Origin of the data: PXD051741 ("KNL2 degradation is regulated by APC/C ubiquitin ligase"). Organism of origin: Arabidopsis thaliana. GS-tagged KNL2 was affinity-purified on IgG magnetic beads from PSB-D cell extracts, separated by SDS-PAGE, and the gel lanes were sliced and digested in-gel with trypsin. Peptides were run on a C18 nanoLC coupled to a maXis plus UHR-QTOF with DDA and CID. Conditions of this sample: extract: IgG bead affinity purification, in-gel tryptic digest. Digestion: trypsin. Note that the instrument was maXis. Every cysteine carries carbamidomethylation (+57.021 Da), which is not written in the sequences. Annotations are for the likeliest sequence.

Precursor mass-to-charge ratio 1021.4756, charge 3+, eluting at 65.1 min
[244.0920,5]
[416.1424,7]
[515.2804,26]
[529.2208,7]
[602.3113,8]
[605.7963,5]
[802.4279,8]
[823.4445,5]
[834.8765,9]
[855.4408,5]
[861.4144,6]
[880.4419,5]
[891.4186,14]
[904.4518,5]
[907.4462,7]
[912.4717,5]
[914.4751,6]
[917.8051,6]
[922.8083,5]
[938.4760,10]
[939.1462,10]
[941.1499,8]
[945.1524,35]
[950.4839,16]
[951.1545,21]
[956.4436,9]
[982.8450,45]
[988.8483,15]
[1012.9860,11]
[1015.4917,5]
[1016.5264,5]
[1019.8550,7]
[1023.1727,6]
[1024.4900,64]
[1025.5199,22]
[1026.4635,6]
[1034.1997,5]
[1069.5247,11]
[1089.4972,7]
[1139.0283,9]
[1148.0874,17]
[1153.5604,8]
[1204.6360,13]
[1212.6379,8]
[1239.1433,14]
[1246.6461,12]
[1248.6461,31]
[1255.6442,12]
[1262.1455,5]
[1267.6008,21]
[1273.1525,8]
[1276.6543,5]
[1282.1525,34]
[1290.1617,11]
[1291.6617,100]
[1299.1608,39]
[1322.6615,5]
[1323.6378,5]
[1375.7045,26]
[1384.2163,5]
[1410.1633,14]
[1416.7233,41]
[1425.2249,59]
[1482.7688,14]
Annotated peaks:
ion	m/z
y18 2+	1089.4972
y19 2+ +V	1139.0283
y22 2+ +GTV	1267.6008
y25 2+ +GDL	1410.1633
b2 +NE	244.0920
b4 +GD	416.1424
b5 +L	529.2208
Matches:
1) NEGDLGTVVDEEEELQKEIQETAEETK - weak
Measured neutral mass: 3061.405 Da